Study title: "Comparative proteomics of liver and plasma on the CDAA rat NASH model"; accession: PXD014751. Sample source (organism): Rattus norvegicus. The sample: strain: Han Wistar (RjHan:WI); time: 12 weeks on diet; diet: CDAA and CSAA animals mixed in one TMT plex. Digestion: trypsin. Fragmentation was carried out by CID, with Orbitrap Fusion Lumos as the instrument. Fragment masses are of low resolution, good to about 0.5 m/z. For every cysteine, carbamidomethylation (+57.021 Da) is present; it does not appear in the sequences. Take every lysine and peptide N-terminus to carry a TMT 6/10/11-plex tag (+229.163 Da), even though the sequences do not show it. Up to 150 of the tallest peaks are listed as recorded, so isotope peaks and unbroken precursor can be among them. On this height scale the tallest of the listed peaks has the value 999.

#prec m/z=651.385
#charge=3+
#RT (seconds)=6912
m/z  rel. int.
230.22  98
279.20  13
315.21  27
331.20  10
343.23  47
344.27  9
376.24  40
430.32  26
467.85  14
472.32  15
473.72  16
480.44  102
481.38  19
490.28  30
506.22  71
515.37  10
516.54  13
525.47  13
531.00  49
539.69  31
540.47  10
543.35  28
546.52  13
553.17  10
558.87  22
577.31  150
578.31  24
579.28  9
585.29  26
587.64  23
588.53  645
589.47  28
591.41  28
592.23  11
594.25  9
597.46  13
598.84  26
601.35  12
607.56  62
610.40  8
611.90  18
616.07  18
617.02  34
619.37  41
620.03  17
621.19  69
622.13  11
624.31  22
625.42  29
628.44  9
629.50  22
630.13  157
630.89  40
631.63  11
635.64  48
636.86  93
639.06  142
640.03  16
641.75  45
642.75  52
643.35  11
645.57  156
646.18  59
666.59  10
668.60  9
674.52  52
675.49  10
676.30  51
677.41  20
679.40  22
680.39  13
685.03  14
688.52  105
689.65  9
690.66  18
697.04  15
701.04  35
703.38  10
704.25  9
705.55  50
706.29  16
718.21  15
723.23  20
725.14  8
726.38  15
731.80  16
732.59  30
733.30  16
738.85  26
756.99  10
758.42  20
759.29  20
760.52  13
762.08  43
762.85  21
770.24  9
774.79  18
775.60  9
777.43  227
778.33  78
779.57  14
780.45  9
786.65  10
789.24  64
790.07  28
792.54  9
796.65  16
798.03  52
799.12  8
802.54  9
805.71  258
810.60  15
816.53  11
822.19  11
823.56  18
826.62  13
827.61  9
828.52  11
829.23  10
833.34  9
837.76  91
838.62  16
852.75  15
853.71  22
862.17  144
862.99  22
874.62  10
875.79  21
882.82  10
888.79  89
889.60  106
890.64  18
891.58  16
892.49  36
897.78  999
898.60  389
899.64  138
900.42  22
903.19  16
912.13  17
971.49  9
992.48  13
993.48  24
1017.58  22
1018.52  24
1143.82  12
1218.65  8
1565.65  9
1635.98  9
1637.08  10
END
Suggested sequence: LSLCKDTVSNK - 0.99
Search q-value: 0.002
Cleavage: one end was not made by the enzyme
Residues the ladder does not order: none
Assigned peaks: y1 = 376.24; y2 = 490.28; y3 = 577.31; y4 = 676.30; y5 = 777.43; y6 = 892.49; y7++ = 625.42; y8++ = 705.55; y9++ = 762.08; y10++ = 805.71; b1 = 343.23; b2 = 430.32; b3 = 543.35; b5++ = 531.00; b6++ = 588.53; b7++ = 639.06; b8++ = 688.52; b10++ = 789.24; b7-H2O++ = 630.13; a1 = 315.21; precursor-H2O+++ = 645.57; y3 isotope = 578.31; y4 isotope = 677.41; y5 isotope = 778.33